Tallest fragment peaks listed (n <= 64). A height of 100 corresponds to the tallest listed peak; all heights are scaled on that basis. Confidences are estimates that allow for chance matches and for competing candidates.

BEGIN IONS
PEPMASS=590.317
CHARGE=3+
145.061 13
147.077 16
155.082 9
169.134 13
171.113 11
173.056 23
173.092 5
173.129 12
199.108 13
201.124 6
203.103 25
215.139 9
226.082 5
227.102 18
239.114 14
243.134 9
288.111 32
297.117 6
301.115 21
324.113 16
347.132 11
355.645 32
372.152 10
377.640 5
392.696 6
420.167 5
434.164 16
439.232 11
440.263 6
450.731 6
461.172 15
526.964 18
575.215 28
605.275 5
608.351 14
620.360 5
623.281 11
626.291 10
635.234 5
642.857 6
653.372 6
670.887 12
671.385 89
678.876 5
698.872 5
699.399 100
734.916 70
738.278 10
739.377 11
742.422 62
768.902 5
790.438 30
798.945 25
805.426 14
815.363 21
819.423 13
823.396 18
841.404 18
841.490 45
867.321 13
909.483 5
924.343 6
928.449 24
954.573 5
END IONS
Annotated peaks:
145.061,a2
171.113,internal VA
173.056,b2
215.139,y2-H2O
243.134,internal EL
301.115,b3
372.152,b4
620.360,y11++
653.372,y6-H2O
670.887,y12++
671.385,y6
699.399,y13++
734.916,y14++
742.422,y7
768.902,b15++
790.438,y15-NH3++
798.945,y15++
815.363,b8
819.423,b16++
841.490,y8
928.449,b9
954.573,y9
Possible identities:
- GDQAGTRELVAPRANTL	0.99
Modifications: none | Share of listed intensity explained: 55% | Cleavages seen: 11 of 16 | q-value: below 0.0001 | Precursor neutral mass: 1767.929 Da | Stretches of unproven order: G1-D2, R7-E8, P12-N15

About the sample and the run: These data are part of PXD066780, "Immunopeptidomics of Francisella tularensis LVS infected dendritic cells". The peptides went into the measurement without being digested by a protease. Spectra were acquired on Q Exactive.